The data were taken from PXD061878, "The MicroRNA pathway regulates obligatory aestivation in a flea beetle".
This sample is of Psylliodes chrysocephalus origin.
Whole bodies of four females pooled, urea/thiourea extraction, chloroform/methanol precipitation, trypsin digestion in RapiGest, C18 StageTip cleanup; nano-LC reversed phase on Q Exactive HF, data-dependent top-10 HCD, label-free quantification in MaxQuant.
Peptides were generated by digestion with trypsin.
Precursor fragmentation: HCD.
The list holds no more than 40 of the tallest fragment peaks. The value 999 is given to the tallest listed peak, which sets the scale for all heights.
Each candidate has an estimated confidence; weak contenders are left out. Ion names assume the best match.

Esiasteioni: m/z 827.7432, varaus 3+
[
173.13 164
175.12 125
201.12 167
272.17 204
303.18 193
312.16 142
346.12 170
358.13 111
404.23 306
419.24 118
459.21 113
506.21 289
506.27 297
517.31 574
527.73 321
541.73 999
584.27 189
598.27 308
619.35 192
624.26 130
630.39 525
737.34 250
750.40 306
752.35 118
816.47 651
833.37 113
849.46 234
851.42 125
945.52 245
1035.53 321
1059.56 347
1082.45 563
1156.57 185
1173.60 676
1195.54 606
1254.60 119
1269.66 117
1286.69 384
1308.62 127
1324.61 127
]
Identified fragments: 816.47 = y7, 945.52 = y8 +E, 1059.56 = y9 +N, 833.37 = b13 2+
First choice: EETHIEYQKIINEQSLILDK, carrying a calcium ion in place of two protons (+37.947 Da) at an undetermined site [0.35]
Precursor neutral mass: 2480.208 Da